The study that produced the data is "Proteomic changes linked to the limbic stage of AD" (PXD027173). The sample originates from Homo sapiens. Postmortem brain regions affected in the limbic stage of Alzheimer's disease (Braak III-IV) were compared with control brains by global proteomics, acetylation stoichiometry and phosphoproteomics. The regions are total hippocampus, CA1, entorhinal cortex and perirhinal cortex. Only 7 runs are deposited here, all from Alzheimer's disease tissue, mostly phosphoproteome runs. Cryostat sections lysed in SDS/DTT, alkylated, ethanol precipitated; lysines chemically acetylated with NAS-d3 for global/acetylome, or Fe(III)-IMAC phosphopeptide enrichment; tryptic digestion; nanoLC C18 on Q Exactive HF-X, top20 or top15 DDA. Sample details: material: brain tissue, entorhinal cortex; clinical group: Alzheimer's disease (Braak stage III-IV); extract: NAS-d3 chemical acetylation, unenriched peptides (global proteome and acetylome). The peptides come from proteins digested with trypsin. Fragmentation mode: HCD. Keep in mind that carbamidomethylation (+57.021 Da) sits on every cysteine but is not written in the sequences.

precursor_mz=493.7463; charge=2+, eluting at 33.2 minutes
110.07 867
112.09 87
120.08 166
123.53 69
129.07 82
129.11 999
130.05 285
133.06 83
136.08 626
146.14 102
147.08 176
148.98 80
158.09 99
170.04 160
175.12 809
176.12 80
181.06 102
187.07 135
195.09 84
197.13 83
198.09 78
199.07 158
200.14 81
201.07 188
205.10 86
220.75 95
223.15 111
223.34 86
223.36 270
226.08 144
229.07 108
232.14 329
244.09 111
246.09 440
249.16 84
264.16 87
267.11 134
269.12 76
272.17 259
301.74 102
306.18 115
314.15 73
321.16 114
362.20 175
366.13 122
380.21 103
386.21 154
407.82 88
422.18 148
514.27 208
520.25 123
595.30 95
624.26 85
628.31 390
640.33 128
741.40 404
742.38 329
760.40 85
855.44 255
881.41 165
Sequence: MNLNQNPR
How sure: 99%
Elemental formula: C39H67N15O13S
Calculated mass: 985.4763 Da
Bond coverage: 7 of 7
Specificity: one end was not made by the enzyme
Order not shown by the fragments: none
Interpreted peaks:
* 112.09 = imm. R-NH3
* 158.09 = y1-NH3
* 175.12 = y1
* 176.12 = y1 isotope
* 229.07 = b2-NH3
* 246.09 = b2
* 272.17 = y2
* 386.21 = y3
* 514.27 = y4
* 628.31 = y5
* 741.40 = y6
* 855.44 = y7